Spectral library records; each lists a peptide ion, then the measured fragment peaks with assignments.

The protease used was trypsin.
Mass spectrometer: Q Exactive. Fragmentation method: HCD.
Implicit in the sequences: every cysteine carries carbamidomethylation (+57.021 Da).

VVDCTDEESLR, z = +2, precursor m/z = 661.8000
129.1024|134
133.0609|75
136.0757|115
143.1179|72
147.1129|89
157.0971|164
158.0921|74 <y1-NH3>
171.1490|935 <a2>
173.1282|95
175.1188|171 <y1>
179.0480|100
199.1441|341 <b2>
205.1006|219
218.1499|94
233.0952|116
235.1434|84
250.0856|130
276.0646|83 <internal DC>
284.1954|73
301.1139|91
302.1176|118
314.1708|201 <b3>
413.2406|110
484.2781|91
504.2766|91 <y4>
505.2195|81 <y8^2>
577.2777|81
633.3207|129 <y5>
643.2738|94
648.3120|103
748.3448|197 <y6>
776.3714|82
792.3912|72
816.4201|114
849.3935|304 <y7>
905.4131|177
1008.5613|74
1009.4155|213 <y8>
1091.5121|228
1124.4512|1000 <y9>
Est. probability: 0.99

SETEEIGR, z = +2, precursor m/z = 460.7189
70.0658|56
72.0815|86
74.0608|91 <Imm-T>
84.0814|126
86.0970|227 <Imm-L/I>
96.7746|49
126.0547|52
129.1022|323
130.0864|87
133.0607|150
147.1127|472
154.0499|56
159.0764|49
171.0761|77
175.1190|102 <y1>
189.0868|321 <a2>
200.1390|149
201.1231|191
203.1023|49
216.0966|49
217.0817|296 <b2>
218.1497|1000
227.0660|106
231.0969|57
232.1406|91 <y2>
234.1076|54
244.0926|889
260.1964|204
315.1295|421
328.1979|221 <y3-NH3>
329.1815|287
345.2240|95 <y3>
346.2079|423
426.1970|71
429.1671|90
443.2237|237
444.2086|360
474.2671|143 <y4>
603.3077|100 <y5>
704.3558|294 <y6>
Est. probability: 0.99

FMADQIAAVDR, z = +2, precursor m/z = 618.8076
86.0971|1000 <Imm-L/I>
101.0714|231 <Imm-Q>
102.0554|151
120.0809|553 <Imm-F>
129.1023|490
132.0809|188
136.0755|183
141.1021|106
143.1178|216 <internal AV-CO>
147.1129|94
171.1127|164 <internal AV>
175.1189|483 <y1>
177.1021|798
201.1232|133
203.1178|485
213.0868|103
229.1153|153
242.1494|152 <internal QI>
251.1214|606 <a2>
257.1104|102
258.1443|181
261.1561|90
279.1163|268 <b2>
290.1454|96 <y2>
303.1769|141
450.2464|95
460.2509|172 <y4>
503.2977|115
531.2887|442 <y5>
544.3474|101
551.2934|242
560.3168|264
644.3713|186 <y6>
688.3745|219
723.8408|103
772.3638|165
787.4387|174
887.4584|229 <y8>
958.4946|613 <y9>
979.4847|131
Est. probability: 0.99